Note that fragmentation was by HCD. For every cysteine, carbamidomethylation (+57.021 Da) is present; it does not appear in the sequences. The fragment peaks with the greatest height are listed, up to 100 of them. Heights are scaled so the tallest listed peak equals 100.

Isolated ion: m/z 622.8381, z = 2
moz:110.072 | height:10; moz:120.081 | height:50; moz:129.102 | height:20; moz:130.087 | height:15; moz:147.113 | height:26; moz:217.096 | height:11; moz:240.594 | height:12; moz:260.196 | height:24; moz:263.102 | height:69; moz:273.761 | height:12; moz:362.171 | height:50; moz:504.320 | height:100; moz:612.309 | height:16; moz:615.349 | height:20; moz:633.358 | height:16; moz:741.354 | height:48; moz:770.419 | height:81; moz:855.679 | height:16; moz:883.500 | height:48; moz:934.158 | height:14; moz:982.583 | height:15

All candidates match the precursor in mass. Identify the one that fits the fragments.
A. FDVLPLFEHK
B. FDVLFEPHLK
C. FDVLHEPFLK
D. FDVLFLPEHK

FDVLHEPFLK, labeled C. Compare the matched b and y ions: 6 for A, 7 for B, 10 for C and 6 for D.

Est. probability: 0.99
Peak identities:
- y4, 504.32
- y6, 770.42
- b2, 263.10
- immonium F, 120.08
- b3, 362.17
- y7, 883.50
- b6, 741.35
- y1, 147.11
- y2, 260.20
- y5-H2O, 615.35
- y1-H2O, 129.10
- b5, 612.31
- y5, 633.36
- y1-NH3, 130.09
- immonium H, 110.07